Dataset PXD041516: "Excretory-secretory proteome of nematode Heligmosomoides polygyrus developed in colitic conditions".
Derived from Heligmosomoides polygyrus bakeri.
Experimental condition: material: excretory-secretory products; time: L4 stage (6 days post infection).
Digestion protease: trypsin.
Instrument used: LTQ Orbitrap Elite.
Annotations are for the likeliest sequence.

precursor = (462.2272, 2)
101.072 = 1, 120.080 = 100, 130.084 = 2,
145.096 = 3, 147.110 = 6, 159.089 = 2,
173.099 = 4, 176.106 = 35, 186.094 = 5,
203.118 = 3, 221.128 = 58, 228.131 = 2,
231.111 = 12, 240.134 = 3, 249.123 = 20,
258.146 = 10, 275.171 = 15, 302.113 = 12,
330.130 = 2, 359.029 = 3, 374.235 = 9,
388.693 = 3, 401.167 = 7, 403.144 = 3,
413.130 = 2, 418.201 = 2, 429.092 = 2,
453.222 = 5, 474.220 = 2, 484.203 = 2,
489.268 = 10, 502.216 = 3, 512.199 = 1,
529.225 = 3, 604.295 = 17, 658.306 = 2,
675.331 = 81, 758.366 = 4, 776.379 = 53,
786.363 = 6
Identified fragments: 147.110 = y1 +K, 275.171 = y2 +Q, 489.268 = y4 +DV, 604.295 = y5 +D, 675.331 = y6 +A, 776.379 = y7 +T, 388.693 = y7(2+), 249.123 = b2 +FT, 130.084 = y1-17, 258.146 = y2-17, 658.306 = y6-17, 758.366 = y7-18, 231.111 = b2-18, 221.128 = a2, 453.222 = parent-18(2+), 330.130 = internal DDV, 401.167 = internal ADDV, 403.144 = internal TADD, 101.072 = imm. Q, 120.080 = imm. F
ID: FTADDVQK
Certainty: 99%
Not ruled out: none in contention
Molecular formula: C40H62N10O15
Intensity explained: 80%
Source protein: GLOBIN domain-containing protein (HPBE_LOCUS208, A0A183F277)
Protein positions: 49-56
Neutral mass: 922.440 Da